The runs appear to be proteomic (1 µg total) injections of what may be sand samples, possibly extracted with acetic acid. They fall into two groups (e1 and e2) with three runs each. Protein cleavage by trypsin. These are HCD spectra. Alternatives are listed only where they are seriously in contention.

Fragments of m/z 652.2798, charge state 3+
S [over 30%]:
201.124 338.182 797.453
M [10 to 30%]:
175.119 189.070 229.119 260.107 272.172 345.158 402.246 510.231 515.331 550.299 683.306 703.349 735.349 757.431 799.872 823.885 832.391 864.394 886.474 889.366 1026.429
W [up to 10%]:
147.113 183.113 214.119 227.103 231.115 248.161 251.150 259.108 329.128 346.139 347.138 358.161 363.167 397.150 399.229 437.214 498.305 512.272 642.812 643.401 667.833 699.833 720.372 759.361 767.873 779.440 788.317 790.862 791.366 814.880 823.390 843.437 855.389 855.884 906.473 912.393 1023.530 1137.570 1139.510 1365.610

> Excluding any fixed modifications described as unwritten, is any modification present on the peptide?
No reportable modification.

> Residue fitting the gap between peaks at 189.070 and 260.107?
The peaks are 71.037 apart, matching alanine (A) with residue mass 71.037.

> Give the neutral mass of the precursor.
1953.818 Da = 3 × (m/z − 1.00728).

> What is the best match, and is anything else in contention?
MGASENPELHTYDGDYR [firm]

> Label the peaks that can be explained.
| m/z | ion |
|---|---|
| 175.119 | y1 |
| 338.182 | y2 |
| 510.231 | y4 |
| 788.317 | y6 |
| 889.366 | y7 |
| 1026.429 | y8 |
| 1139.510 | y9 |
| 1365.610 | y11 |
| 683.306 | y11^2+ |
| 912.393 | y16^2+ |
| 189.070 | b2 |
| 260.107 | b3 |
| 347.138 | b4 |
| 329.128 | b4-18 |

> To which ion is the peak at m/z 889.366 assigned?
m/z 889.366 represents y7, namely the last 7 residues (TYDGDYR), charge 1+.

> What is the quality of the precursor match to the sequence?
Referenced to the computed m/z of 652.2794, the error is +0.6 ppm.